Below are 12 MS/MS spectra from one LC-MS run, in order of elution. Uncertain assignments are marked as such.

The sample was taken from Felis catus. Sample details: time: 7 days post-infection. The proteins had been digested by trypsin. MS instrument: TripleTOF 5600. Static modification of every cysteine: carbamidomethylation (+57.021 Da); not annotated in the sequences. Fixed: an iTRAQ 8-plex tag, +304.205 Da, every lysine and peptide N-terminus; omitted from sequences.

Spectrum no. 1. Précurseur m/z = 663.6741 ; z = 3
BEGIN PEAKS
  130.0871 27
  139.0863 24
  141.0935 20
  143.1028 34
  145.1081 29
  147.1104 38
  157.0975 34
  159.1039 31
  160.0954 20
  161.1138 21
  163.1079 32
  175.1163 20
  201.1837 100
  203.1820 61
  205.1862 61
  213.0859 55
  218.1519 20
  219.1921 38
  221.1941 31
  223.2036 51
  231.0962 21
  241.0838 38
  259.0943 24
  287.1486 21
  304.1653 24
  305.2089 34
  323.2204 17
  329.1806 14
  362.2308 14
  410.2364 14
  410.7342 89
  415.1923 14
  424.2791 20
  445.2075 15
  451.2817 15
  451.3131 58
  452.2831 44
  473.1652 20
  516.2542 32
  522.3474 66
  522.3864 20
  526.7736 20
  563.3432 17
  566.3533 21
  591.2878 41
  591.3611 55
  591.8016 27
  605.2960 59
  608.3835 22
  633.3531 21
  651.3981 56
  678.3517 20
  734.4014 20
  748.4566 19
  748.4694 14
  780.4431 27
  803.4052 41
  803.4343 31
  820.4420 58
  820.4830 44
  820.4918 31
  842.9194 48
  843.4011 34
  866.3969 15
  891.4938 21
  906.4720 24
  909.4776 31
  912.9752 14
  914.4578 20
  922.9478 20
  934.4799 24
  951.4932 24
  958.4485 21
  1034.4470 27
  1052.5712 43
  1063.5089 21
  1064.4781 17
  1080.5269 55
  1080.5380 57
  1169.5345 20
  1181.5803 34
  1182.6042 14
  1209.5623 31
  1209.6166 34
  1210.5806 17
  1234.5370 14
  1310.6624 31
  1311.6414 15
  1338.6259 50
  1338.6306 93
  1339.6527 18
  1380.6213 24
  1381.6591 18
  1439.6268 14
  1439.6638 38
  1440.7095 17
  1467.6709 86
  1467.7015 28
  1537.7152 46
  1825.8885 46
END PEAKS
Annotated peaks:
451.3131  y1
522.3474  y2
651.3981  y3
780.4431  y4
909.4776  y5
1381.6591  y9
452.2831  b1
608.3835  b2
410.7342  b4^2+
951.4932  b5
1080.5380  b6
605.2960  b7^2+
1338.6306  b8
1467.6709  b9
591.3611  b2-17
803.4343  b4-17
934.4799  b5-17
1063.5089  b6-17
424.2791  a1
Candidates: {"FRPDMEEEEAK": 0.99}

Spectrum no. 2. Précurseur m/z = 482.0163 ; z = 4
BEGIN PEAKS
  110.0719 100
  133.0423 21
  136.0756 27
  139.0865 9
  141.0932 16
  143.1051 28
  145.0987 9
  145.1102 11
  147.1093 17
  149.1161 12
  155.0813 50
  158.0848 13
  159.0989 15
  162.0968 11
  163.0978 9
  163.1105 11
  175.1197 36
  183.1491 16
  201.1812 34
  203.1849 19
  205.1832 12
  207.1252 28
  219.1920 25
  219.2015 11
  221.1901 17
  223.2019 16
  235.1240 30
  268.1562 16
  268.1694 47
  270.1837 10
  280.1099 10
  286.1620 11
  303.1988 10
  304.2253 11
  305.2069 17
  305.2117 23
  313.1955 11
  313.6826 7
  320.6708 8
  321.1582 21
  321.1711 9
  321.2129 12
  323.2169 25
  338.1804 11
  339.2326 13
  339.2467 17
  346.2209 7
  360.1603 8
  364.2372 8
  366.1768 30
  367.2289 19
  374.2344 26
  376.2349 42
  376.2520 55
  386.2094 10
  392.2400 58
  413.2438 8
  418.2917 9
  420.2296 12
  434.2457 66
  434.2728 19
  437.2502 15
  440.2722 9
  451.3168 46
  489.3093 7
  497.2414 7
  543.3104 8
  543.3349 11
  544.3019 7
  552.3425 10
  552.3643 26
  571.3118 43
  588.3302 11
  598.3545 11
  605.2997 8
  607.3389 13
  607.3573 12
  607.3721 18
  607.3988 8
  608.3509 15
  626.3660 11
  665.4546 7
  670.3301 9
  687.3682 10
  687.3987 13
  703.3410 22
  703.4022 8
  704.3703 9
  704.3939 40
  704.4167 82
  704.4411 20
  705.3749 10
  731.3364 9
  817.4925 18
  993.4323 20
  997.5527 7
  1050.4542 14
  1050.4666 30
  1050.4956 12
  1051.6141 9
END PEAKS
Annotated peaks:
451.3168  y1
552.3643  y2
665.4546  y3
571.3118  b2
286.1620  b2^2+
731.3364  b3
366.1768  b3^2+
993.4323  b5
1050.4666  b6
268.1694  y2-17^2+
543.3104  a2
703.3410  a3
110.0719  imm(H)
133.0423  imm(C(cam))
305.2117  cleaved tag
Candidates: {"EHCFDGIPITK": 0.99}

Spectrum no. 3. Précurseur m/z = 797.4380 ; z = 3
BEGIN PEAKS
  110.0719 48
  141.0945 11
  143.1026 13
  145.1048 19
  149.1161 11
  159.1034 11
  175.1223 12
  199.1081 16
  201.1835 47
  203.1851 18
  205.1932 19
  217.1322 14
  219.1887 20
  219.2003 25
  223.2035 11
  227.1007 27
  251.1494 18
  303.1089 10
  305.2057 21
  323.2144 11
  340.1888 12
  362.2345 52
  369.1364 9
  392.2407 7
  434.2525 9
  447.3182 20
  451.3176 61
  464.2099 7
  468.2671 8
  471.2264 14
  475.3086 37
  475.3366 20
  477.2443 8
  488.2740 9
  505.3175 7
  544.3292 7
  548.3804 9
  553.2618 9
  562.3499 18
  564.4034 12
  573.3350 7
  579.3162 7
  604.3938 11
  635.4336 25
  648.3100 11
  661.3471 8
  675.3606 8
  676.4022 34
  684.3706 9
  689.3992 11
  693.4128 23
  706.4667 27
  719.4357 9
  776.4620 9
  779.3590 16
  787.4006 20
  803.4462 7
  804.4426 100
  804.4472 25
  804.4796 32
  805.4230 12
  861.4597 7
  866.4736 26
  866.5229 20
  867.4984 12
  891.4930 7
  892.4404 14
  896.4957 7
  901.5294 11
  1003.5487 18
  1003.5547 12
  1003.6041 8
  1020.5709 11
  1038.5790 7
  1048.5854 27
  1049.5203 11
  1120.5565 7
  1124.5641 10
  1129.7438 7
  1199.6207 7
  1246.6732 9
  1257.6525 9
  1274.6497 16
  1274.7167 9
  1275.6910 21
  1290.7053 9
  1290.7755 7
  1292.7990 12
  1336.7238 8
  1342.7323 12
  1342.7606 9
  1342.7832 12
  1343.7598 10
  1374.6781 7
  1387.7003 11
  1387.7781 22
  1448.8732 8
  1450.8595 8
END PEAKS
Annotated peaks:
451.3176  y1
564.4034  y2
635.4336  y3
706.4667  y4
866.5229  y5
1003.5547  y6
1342.7323  y9
362.2345  b1
562.3499  b3
676.4022  b4
804.4472  b5
1048.5854  b7
1274.6497  b9
1387.7781  b10
544.3292  b3-18
1257.6525  b9-17
447.3182  a2
1020.5709  a7
1246.6732  a9
340.1888  PEL internal
369.1364  HCA internal
471.2264  PFPE internal
477.2443  PELH internal
110.0719  imm(H)
Candidates: {"GISNQPFPELHCAALK": 0.99}

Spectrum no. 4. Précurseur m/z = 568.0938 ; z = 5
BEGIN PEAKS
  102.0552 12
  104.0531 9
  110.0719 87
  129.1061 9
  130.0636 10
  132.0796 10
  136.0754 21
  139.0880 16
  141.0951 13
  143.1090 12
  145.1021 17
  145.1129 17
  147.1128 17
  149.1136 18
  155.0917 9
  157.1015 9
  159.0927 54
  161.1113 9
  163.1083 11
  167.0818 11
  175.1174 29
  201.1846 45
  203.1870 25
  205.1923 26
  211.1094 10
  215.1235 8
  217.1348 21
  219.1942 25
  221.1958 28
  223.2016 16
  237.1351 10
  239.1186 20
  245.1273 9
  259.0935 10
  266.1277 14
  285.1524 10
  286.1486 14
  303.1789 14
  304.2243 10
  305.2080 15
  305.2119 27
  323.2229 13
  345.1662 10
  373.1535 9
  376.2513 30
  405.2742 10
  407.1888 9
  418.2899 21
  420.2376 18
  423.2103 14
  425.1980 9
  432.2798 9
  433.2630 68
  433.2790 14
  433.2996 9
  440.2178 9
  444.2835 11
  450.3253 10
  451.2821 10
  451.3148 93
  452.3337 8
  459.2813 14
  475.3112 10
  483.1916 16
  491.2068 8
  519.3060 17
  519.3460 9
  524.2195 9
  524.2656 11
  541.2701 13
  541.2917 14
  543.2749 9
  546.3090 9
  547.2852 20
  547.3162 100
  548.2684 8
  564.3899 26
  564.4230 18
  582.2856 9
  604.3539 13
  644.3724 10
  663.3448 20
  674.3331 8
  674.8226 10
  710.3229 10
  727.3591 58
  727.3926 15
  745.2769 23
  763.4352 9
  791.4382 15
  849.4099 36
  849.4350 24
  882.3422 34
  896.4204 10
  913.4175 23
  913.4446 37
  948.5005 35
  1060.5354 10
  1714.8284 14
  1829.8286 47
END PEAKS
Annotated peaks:
451.3148  y1
663.3448  y15^3+
376.2513  b1
849.4350  b6
948.5005  b7
543.2749  b8^2+
674.3331  b10^2+
1714.8284  b13
1829.8286  b14
459.2813  b2-18
102.0552  imm(E)
104.0531  imm(M)
110.0719  imm(H)
305.2119  cleaved tag
Candidates: {"ATGEADVHFDTHEDAVAAMLK": 0.60, "none of these": 0.40}

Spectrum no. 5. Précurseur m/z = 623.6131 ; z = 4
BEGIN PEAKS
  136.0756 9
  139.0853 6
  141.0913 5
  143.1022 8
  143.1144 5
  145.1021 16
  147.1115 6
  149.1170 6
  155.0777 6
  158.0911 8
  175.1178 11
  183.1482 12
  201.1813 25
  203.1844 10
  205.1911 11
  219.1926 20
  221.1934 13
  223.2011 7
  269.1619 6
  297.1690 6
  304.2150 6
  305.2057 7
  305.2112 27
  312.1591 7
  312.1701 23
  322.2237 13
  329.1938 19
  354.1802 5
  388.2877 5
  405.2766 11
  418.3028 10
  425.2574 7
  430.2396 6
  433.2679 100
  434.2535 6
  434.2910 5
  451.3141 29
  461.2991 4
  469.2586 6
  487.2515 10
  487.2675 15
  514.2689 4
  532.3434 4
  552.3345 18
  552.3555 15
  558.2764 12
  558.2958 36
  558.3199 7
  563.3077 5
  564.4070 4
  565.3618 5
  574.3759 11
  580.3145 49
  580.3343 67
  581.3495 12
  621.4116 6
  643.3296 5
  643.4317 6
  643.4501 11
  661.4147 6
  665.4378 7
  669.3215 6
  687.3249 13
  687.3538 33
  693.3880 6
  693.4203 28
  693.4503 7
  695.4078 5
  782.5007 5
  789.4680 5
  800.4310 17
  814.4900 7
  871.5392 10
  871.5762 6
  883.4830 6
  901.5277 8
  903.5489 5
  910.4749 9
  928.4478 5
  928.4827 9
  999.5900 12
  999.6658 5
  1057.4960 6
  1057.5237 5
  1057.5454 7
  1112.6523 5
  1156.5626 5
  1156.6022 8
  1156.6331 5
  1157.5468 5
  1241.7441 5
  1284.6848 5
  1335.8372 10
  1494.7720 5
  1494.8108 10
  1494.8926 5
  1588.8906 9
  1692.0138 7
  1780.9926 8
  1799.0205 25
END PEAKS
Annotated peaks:
175.1178  y1
329.1938  y3
430.2396  y4
487.2675  y5
558.2958  y6
687.3538  y7
800.4310  y8
928.4827  y9
1057.5237  y10
1156.6022  y11
1588.8906  y12
1799.0205  y14
433.2679  b1
580.3343  b2
693.4203  b3
903.5489  b5
1335.8372  b6
782.5007  b8^2+
1692.0138  b9
158.0911  y1-17
312.1701  y3-17
469.2586  y5-18
669.3215  y7-18
910.4749  y9-18
1780.9926  y14-18
563.3077  b2-17
405.2766  a1
552.3345  a2
665.4378  a3
661.4147  KVE internal
305.2112  cleaved tag
Candidates: {"QFIPIKVEQIEAGTPGR": 0.99}

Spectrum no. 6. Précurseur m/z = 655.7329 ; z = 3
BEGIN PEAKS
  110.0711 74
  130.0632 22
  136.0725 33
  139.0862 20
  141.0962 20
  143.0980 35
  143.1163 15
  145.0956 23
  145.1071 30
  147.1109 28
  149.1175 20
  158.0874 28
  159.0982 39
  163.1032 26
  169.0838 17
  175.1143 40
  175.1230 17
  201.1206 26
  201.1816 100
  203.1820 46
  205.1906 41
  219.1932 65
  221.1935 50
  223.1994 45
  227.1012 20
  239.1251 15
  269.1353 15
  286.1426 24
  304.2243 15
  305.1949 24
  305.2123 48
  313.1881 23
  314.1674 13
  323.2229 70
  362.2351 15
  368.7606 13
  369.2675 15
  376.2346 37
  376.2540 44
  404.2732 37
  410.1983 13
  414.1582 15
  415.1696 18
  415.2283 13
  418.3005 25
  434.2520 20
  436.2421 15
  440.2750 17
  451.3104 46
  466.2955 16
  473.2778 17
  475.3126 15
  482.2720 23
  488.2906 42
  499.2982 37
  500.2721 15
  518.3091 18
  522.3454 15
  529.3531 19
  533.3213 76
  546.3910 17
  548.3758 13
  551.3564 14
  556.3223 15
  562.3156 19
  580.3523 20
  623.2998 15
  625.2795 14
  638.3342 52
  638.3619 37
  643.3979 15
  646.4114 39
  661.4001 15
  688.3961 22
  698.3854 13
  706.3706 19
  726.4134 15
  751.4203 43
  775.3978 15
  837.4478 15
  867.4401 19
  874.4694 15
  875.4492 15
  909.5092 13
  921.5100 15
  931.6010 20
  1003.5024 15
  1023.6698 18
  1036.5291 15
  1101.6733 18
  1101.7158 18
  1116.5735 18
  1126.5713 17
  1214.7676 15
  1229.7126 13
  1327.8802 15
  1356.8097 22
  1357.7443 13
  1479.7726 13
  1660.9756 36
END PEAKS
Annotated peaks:
499.2982  y4
931.6010  y5
466.2955  y5^2+
1101.7158  y7
551.3564  y7^2+
1214.7676  y8
1327.8802  y9
376.2540  b1
638.3342  b3
751.4203  b4
482.2720  y4-17
305.2123  cleaved tag
Candidates: {"AFDILGIKPVQR": 0.90}

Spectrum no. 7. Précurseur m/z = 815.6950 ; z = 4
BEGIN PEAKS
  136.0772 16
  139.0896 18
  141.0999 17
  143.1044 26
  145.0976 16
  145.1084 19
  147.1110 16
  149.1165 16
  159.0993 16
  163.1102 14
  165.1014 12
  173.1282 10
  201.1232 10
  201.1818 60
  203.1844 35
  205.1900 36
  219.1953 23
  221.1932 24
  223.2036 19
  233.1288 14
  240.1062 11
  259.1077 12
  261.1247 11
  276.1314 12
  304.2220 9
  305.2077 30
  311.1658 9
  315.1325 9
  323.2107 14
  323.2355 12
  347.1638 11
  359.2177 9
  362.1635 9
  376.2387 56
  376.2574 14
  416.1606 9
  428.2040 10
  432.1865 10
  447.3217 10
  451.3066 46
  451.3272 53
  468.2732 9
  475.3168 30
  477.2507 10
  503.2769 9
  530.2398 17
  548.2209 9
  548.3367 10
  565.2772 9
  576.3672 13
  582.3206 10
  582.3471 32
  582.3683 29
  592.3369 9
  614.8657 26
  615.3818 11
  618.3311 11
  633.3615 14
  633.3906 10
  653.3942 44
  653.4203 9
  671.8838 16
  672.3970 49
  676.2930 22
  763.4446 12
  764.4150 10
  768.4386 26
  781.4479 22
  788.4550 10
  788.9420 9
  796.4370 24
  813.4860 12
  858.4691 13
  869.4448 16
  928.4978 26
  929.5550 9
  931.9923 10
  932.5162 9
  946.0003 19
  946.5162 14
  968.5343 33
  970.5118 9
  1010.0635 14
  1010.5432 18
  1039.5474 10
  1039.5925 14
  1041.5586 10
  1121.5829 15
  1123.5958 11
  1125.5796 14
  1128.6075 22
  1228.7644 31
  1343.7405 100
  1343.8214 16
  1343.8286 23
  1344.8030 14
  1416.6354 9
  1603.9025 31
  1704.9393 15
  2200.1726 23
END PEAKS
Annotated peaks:
582.3683  y2
653.3942  y3
781.4479  y4
475.3168  b2
576.3672  b3
633.3906  b4
796.4370  b5
1228.7644  b6
672.3970  b7^2+
1603.9025  b9
1704.9393  b10
946.0003  b12^2+
763.4446  y4-18
764.4150  y4-17
615.3818  b4-18
447.3217  a2
136.0772  imm(Y)
Candidates: {"AVTGYKDPYTGEQISLFQAMK": 0.99}

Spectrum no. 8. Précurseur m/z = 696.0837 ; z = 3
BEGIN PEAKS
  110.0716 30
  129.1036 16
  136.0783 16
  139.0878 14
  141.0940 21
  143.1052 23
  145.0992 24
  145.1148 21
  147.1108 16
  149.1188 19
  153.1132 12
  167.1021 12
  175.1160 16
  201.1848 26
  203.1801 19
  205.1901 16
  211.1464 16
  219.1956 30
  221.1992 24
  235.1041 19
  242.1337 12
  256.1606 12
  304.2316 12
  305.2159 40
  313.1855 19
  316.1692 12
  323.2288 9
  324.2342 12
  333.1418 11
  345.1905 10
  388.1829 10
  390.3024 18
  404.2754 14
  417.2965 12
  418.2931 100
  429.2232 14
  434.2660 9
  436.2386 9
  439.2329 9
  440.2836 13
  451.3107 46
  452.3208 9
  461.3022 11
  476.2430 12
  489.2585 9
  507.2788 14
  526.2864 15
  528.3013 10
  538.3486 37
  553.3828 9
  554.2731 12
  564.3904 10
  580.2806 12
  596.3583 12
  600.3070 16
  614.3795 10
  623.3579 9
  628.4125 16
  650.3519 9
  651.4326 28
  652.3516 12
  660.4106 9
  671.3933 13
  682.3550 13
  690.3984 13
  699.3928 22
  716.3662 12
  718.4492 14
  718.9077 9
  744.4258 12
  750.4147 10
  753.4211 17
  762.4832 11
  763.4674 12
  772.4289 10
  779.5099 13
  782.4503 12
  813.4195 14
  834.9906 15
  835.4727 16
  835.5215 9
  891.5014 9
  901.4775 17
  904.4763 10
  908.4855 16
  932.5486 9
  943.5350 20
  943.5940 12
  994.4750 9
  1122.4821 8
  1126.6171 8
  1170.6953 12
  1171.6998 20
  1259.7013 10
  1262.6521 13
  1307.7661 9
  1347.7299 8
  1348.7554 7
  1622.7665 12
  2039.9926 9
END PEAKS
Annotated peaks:
451.3107  y1
538.3486  y2
651.4326  y3
834.9906  y12^2+
418.2931  b1
943.5940  b6
1170.6953  b8
1307.7661  b9
507.2788  y6-17^2+
390.3024  a1
690.3984  precursor-17^3+
526.2864  PLLSD internal
110.0716  imm(H)
Candidates: {"IPLLSDLNHQISK": 0.99}

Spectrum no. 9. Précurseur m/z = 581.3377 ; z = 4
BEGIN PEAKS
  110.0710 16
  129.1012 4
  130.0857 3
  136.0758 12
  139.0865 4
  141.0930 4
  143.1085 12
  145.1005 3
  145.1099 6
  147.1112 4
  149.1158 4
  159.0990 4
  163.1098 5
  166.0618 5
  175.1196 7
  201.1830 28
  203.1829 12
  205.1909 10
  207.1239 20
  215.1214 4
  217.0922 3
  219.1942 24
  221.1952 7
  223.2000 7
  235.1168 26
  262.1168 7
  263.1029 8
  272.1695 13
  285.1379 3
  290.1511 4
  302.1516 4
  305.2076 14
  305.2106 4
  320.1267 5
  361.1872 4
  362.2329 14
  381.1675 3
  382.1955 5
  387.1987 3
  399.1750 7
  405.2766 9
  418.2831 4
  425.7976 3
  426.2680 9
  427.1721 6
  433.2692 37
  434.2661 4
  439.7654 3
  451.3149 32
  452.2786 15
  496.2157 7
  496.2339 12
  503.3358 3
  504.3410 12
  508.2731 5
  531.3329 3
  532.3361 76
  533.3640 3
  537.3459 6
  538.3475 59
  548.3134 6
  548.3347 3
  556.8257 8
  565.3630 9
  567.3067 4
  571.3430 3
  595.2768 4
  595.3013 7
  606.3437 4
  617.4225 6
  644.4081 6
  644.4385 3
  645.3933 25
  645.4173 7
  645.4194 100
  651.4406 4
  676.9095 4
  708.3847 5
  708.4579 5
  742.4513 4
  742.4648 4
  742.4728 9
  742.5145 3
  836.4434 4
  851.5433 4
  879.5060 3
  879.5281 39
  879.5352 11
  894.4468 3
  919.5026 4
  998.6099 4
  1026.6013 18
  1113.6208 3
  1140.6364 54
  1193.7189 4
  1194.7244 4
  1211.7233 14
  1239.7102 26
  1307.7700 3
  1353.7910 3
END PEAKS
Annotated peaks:
451.3149  y1
538.3475  y2
651.4406  y3
708.4579  y4
362.2329  b1
433.2692  b2
532.3361  b3
645.4194  b4
742.4728  b5
879.5352  b6
1026.6013  b7
1140.6364  b8
1239.7102  b9
676.9095  b10^2+
405.2766  a2
504.3410  a3
617.4225  a4
998.6099  a7
207.1239  PH-28 internal
235.1168  PH internal
262.1168  FN internal
263.1029  FD internal
361.1872  FNV internal
399.1750  HFN internal
708.3847  PHFNVL internal
110.0710  imm(H)
305.2106  cleaved tag
Candidates: {"GAVLPHFNVLFDGLSK": 0.99}

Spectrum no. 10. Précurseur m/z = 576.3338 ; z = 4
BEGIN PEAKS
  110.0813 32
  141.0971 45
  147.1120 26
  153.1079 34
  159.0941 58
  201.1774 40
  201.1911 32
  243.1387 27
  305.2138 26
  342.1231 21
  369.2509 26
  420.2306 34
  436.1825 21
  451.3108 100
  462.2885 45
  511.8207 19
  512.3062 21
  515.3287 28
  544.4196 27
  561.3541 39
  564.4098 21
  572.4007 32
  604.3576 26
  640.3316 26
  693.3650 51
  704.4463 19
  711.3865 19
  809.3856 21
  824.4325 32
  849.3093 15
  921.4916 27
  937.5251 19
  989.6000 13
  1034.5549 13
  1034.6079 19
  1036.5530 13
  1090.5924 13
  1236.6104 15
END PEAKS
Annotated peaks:
693.3650  y6
921.4916  y8
1034.5549  y9
369.2509  b1^2+
462.2885  b3^2+
511.8207  b4^2+
561.3541  b5^2+
Candidates: {"KADVVFLLDGSINFR": 0.90}

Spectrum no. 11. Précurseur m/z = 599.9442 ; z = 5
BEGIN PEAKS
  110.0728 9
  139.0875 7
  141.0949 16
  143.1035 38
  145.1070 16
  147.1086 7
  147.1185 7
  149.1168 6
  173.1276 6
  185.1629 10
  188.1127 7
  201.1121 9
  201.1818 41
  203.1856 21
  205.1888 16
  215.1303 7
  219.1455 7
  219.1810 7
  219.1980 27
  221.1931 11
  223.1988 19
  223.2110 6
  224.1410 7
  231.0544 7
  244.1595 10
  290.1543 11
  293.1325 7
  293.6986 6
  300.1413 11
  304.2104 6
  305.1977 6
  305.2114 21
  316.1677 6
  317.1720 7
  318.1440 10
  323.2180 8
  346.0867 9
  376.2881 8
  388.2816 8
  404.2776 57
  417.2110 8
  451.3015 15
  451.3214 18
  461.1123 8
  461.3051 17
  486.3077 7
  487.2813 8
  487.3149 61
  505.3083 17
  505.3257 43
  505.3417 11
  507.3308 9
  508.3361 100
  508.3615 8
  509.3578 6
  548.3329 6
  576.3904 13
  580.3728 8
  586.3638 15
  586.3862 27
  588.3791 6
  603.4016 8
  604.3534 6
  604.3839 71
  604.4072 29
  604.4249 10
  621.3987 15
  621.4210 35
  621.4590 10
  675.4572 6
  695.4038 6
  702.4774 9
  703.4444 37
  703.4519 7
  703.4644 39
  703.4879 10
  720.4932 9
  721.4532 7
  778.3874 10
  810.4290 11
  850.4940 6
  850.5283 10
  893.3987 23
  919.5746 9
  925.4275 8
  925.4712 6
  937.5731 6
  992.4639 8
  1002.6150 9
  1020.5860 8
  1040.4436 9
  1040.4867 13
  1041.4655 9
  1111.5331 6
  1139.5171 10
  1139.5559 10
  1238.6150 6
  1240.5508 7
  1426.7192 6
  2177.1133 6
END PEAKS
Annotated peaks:
451.3214  y1
508.3361  y2
621.4210  y3
720.4932  y4
404.2776  b1
505.3257  b2
604.4072  b3
703.4644  b4
850.5283  b5
937.5731  b6
702.4774  y4-18
487.3149  b2-18
586.3862  b3-18
1020.5860  b7-18
376.2881  a1
346.0867  DDD internal
461.1123  DDDD internal
695.4038  FKD internal
778.3874  KDDD internal
810.4290  FKDD internal
305.2114  cleaved tag
Candidates: {"VTVVFSTVFKDDDDVVIGK": 0.99}

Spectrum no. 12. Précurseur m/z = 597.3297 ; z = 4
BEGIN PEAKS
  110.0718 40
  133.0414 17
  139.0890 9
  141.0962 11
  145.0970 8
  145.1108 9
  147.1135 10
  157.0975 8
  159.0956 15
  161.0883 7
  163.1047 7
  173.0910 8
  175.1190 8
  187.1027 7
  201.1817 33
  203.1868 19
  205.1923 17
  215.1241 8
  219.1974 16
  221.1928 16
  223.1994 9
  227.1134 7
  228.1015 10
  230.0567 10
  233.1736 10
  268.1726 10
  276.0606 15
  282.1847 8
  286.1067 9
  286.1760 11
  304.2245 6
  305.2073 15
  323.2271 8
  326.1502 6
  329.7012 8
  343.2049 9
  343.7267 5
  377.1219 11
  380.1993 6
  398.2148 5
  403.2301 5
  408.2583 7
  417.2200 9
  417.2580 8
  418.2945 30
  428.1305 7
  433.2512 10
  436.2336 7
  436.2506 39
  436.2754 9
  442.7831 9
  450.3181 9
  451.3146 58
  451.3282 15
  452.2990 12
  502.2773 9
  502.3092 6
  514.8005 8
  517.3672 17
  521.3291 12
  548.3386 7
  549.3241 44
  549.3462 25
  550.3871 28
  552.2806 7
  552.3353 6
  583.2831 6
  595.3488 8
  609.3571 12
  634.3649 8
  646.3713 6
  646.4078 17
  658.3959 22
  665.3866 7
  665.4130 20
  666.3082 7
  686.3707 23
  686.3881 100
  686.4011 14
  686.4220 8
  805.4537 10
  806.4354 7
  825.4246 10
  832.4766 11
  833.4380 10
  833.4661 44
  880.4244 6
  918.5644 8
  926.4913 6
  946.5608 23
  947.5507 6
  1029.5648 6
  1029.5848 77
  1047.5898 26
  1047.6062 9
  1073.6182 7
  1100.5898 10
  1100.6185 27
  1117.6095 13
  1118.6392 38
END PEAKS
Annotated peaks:
451.3146  y1
550.3871  y2
665.4130  y3
926.4913  y5
436.2506  b1
549.3462  b2
686.4011  b3
833.4661  b4
946.5608  b5
1047.5898  b6
1118.6392  b7
609.3571  b8^2+
1029.5848  b6-18
1100.6185  b7-18
408.2583  a1
658.3959  a3
286.1760  LTA internal
110.0718  imm(H)
133.0414  imm(C(cam))
Candidates: {"MLHFLTAVVGSTCDVK": 0.99}